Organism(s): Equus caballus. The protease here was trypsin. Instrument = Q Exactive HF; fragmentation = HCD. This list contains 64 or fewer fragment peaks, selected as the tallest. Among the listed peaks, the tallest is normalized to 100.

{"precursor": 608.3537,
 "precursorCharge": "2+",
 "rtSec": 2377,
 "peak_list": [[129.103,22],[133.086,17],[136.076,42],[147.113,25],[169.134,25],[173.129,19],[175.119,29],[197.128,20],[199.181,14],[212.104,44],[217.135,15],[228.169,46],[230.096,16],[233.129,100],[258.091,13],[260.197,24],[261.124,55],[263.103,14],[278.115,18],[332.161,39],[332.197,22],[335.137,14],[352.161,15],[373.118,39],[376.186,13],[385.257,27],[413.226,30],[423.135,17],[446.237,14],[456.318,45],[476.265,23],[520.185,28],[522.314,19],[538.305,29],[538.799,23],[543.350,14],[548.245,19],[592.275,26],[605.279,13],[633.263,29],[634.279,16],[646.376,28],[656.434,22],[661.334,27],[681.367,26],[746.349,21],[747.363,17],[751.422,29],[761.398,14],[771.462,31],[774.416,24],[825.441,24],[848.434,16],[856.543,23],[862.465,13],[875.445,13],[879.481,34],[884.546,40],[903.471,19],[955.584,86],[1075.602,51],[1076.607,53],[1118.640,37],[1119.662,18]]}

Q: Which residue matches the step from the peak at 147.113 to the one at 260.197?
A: The distance between the peaks is 113.084, which fits the residue mass of leucine or isoleucine (L/I), 113.084.

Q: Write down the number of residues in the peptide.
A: Number of residues: 11.

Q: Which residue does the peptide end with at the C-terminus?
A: K (lysine).

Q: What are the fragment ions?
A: 233.129 a2 | 955.584 y9 | 261.124 b2 | 456.318 y4 | 136.076 Y immonium | 884.546 y8 | 332.161 b3 | 1118.640 y10 | 771.462 y7 | 147.113 y1 | 260.197 y2 | 656.434 y6 | 129.103 y1-H2O | 543.350 y5

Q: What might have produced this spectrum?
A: PYALDLSPVLK 99%

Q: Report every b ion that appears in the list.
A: b2 and b3.

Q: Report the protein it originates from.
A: Polypeptide N-acetylgalactosaminyltransferase (GALNT8, A0A9L0SIQ0), residues 416 to 426.

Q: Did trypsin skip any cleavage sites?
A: No missed sites.

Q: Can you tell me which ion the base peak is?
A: Peak m/z 233.129 -> a2: the first 2 residues (PY), charge 1+, minus CO.